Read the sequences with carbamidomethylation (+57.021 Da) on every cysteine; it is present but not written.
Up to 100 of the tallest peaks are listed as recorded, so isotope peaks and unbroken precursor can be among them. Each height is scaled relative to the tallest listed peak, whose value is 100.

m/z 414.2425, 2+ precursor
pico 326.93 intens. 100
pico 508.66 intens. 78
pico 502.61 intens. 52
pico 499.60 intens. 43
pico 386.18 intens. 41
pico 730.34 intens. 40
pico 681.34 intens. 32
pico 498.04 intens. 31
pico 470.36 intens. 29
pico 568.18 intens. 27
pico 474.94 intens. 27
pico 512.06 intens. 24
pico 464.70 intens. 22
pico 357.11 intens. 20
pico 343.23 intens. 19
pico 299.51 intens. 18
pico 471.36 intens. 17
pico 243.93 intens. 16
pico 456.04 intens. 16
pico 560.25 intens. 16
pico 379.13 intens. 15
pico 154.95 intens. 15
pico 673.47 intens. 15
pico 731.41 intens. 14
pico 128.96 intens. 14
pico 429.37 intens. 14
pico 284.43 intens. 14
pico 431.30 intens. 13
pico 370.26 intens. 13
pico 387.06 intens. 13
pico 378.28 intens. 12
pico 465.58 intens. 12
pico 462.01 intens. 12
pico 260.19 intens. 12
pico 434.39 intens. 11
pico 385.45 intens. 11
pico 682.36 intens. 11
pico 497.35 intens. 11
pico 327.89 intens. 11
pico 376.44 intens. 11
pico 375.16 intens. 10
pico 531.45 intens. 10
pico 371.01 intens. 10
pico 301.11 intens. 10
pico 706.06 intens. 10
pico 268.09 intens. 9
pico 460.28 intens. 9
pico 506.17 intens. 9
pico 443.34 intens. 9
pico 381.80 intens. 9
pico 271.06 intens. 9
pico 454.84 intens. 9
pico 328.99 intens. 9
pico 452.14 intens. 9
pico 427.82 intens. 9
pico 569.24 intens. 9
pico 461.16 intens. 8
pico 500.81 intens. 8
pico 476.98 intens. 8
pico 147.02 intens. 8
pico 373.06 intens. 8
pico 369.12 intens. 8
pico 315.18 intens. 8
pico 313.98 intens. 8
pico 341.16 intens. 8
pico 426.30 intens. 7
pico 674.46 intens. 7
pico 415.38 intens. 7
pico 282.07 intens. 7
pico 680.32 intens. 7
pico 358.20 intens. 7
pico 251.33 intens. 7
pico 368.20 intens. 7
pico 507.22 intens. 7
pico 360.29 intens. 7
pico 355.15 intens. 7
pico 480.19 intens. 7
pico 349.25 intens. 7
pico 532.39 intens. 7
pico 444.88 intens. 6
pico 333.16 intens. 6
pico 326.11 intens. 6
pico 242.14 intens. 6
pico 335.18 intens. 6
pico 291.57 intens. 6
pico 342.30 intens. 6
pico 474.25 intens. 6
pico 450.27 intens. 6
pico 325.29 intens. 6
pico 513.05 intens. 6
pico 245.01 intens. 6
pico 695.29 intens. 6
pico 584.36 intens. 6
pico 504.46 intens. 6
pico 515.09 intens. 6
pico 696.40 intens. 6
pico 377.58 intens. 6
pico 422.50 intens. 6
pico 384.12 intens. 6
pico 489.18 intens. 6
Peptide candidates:
- PGLYHIK (good)
Modified residues: none | Chemical formula: C40H62N10O9 | Calculated mass: 826.4701 Da | Error: +0.4 ppm | Share of listed intensity explained: 16% | Cleavages seen: 5 of 6 | Protein: Elongation factor 3 (tef3, O94489) | Observed mass: 826.470 Da | Specificity: one end was not made by the enzyme
Labelled peaks:
ion	m/z
y1	147.02
y2	260.19
y4	560.25
y5	673.47
y6	730.34
b2	154.95
b3	268.09
b5	568.18
b6	681.34
y2-H2O	242.14
b5+i	569.24
y5+i	674.46
b6+i	682.36
y6+i	731.41

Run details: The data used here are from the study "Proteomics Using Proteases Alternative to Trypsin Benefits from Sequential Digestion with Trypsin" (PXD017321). The biological source of the sample is Schizosaccharomyces pombe OY26. Experimental condition: strain: oy26; material: whole cell lysate; extract: in-gel digest with AspN. Protease used: Asp-N. Fragmentation: CID; instrument: LTQ Orbitrap Elite. Fragment masses are of low resolution, good to about 0.5 m/z.